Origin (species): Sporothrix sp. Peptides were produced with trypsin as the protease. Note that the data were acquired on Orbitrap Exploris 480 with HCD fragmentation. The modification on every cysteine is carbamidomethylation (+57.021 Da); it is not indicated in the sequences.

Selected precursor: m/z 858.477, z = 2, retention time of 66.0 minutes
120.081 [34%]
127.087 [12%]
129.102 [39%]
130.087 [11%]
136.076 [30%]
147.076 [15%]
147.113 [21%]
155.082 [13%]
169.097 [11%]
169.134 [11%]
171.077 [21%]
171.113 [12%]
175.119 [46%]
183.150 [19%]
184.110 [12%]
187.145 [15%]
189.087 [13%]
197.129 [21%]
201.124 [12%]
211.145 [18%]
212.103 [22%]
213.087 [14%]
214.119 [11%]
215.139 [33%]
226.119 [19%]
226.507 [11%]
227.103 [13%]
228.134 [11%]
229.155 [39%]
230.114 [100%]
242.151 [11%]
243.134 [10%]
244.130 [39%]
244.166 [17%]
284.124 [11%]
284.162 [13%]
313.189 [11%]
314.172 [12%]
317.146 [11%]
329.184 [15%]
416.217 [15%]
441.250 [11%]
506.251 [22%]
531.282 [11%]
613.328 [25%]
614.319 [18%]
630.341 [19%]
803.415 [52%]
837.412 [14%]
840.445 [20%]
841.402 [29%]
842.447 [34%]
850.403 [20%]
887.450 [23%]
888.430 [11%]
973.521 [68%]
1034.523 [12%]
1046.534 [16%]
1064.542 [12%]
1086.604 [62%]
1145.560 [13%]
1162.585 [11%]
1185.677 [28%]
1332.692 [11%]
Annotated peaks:
m/z 147.113: y1+ +K
m/z 506.251: y4+ +EET
m/z 803.415: y7+ +PSI
m/z 973.521: y9+ +IG
m/z 1086.604: y10+ +L
m/z 1185.677: y11+ +V
m/z 215.139: b2+ +LT
m/z 531.282: b5+ +STQ
m/z 630.341: b6+ +V
m/z 129.102: y1-H2O+
m/z 130.087: y1-NH3+
m/z 197.129: b2-H2O+
m/z 284.162: b3-H2O+
m/z 187.145: a2+
m/z 317.146: int. STQ
m/z 329.184: int. TQV
m/z 416.217: int. STQV
Peptide call: LTSTQVLIGPSIEETK - 0.90
Chemical formula: C75H130N18O27 | Matched intensity: 33% | Bond coverage: 7 of 15 | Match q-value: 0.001 | Protein: Vacuolar protein sorting-associated protein 13 (VPS13, A0ABP0DZY4) | Protein positions: 781-796